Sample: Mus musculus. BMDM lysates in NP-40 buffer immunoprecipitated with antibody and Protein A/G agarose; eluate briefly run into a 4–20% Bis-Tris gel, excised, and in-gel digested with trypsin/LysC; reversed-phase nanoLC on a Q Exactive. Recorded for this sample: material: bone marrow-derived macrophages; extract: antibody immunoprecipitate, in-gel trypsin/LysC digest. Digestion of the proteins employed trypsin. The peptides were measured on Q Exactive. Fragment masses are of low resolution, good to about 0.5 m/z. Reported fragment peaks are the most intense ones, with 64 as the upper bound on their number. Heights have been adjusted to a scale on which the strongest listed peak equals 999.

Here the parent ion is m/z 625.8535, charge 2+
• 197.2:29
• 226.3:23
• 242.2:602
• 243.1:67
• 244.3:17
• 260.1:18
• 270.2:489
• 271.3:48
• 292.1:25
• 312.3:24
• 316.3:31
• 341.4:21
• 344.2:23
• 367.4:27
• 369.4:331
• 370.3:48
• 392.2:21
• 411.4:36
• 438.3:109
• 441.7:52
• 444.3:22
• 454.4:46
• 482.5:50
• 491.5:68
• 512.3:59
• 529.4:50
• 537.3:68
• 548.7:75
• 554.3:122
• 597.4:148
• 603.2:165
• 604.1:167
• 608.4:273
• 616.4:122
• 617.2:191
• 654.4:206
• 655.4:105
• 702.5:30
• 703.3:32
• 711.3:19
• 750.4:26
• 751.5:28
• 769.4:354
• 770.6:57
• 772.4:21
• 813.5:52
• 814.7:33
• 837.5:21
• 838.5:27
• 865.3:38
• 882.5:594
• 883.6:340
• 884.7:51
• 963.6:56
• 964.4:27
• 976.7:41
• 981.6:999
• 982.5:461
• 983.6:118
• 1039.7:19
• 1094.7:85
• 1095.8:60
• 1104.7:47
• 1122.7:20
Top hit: (+57.02)-VLVLDTDYKK, probability 80%; alternatively another sequence or form, probability 20%
Neutral mass: 1249.692 Da
Fragment ions:
242.2: a2
270.2: b2
341.4: a3
369.4: b3
370.3: b3+i
438.3: y3
454.4: a4
482.5: b4
491.5: y8^2
597.4: b5
617.2: precursor-H2O^2
654.4: y5
655.4: y5+i
769.4: y6
770.6: y6+i
813.5: b7
882.5: y7
883.6: y7+i
963.6: y8-H2O
981.6: y8
982.5: y8+i
1094.7: y9
1095.8: y9+i
1104.7: b9